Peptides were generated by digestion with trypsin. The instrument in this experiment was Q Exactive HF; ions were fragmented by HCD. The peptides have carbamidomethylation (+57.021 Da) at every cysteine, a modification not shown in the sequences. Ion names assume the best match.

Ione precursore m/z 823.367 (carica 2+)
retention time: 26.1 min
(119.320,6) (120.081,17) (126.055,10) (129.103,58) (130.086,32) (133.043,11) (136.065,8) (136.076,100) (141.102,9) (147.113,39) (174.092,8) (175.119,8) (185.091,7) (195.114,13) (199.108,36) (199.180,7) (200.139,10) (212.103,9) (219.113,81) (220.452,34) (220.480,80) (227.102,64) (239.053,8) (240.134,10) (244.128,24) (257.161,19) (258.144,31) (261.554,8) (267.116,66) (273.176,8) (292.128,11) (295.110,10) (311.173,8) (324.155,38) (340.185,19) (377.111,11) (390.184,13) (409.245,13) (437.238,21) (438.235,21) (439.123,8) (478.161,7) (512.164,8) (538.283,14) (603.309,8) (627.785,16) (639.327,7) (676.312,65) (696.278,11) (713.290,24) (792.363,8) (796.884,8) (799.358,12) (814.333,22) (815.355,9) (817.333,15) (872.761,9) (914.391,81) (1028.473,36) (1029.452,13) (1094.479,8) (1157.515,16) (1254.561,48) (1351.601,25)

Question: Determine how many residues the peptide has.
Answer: Length: 13 residues.

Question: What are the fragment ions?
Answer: 147.113 (y1+), 438.235 (y3+), 713.290 (y5+), 814.333 (y6+), 1028.473 (y8+), 1157.515 (y9+), 1254.561 (y10+), 627.785 (y10++), 1351.601 (y11+), 676.312 (y11++), 295.110 (b2+), 129.103 (y1-H2O+), 130.086 (y1-NH3+), 257.161 (y2-H2O+), 258.144 (y2-NH3+), 267.116 (a2+), 324.155 (internal PPE), 340.185 (internal PEL), 377.111 (internal TCD), 437.238 (internal PPEL), 478.161 (internal TTCD), 538.283 (internal PPELT), 133.043 (Imm-C(cam)), 136.076 (Imm-Y)

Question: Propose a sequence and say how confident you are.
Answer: YMPPELTTCDYQK, probability 0.99

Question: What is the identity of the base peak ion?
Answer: Ion Imm-Y is the peak at m/z 136.076: the immonium ion of tyrosine.

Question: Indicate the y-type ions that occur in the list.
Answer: y1, y3, y5, y6, y8, y9, y10 and y11.